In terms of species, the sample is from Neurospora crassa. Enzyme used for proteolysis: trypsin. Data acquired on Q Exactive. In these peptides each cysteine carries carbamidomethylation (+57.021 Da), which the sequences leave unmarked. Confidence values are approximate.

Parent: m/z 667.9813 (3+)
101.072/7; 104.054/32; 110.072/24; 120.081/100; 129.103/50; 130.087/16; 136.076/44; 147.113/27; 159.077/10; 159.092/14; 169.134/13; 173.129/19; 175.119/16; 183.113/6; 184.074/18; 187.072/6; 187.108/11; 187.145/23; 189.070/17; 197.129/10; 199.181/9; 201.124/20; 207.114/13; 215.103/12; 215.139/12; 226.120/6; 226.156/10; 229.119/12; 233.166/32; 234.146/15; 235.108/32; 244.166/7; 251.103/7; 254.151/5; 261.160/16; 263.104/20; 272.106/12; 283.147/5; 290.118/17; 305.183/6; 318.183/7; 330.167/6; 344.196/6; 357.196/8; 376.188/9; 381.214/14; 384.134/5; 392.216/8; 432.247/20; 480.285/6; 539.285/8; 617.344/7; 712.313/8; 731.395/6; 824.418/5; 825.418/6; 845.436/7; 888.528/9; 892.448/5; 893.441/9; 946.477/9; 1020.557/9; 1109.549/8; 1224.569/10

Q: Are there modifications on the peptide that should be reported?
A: Nope.

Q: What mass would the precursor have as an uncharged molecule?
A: 2000.922 Da; that is (m/z − 1.00728) times 3.

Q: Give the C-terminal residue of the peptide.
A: Lysine (K).

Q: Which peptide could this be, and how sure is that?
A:
#1 MGTIDFIDYTNNHVFSK | 0.99

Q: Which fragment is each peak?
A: 120.08 is imm. F, 129.10 is y1-H2O, 136.08 is imm. Y, 104.05 is imm. M, 233.17 is int(FI-CO), 235.11 is int(FS), 147.11 is y1, 110.07 is imm. H, 187.15 is int(TI-CO), 201.12 is int(ID-CO), 263.10 is int(DF), 290.12 is b3, 189.07 is b2, 130.09 is y1-NH3, 261.16 is int(FI), 234.15 is y2, 381.21 is y3, 207.11 is int(FS-CO), 215.14 is int(TI), 229.12 is int(ID), 272.11 is b3-H2O, 159.08 is int(GT), 1224.57 is y10, 197.13 is int(TI-H2O), 946.48 is y8, 376.19 is int(IDF), 1109.55 is y9, 357.20 is y6-H2O^2, 617.34 is y5, 845.44 is y7, 731.40 is y6, 330.17 is int(TID), 480.29 is y4